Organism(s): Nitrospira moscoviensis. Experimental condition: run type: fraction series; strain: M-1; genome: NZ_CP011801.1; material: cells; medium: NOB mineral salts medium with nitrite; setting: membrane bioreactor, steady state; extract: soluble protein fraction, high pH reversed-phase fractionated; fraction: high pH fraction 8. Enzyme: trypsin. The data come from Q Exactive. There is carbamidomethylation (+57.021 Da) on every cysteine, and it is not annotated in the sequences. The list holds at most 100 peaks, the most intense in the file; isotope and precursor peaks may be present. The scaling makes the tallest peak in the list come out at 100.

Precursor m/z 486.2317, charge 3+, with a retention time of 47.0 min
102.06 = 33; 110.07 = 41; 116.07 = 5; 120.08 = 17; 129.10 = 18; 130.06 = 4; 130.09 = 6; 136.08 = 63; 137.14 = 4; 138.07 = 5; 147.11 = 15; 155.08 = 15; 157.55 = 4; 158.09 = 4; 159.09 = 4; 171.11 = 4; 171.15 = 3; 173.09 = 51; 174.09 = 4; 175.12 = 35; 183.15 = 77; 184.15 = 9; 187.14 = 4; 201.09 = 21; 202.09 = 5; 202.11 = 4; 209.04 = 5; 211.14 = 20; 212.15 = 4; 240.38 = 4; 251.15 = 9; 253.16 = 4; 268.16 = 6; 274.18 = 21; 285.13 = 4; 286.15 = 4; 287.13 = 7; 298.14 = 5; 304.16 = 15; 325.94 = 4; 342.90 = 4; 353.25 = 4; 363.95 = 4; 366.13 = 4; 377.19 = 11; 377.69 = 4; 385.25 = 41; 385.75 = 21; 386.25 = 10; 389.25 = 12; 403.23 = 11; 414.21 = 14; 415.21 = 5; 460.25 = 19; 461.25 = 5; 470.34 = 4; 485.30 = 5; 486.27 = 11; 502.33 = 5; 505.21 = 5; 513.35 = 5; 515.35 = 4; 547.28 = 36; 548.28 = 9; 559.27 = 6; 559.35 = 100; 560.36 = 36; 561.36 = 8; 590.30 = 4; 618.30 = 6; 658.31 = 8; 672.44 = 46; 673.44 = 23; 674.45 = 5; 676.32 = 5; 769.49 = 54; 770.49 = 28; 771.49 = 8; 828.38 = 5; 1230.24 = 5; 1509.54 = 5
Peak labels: 175.12 = y1, 304.16 = y2, 403.23 = y3, 460.25 = y4, 547.28 = y5, 676.32 = y6, 414.21 = b3, 618.30 = b5, 158.09 = y1-17, 286.15 = y2-18, 287.13 = y2-17, 658.31 = y6-18, 102.06 = imm(E), 110.07 = imm(H), 120.08 = imm(F), 136.08 = imm(Y), 461.25 = y4 iso1, 548.28 = y5 iso1
Rank 1: YLHFGYESGVER (near certain)
Formula: C67H93N17O20
Calculated mass: 1455.6783 Da
Error: -3.4 ppm
Matched intensity: 28%
Source protein: Uncharacterized protein (NITMOv2_1728, A0A0K2GB23)
Stretches of unproven order: Y1-H3, F4-G5
Apparently also in the isolation window: AEPLGLTIR [z=2] - 201.09 = b2, 389.25 = y3, 559.35 = y5, 672.44 = y6, 769.49 = y7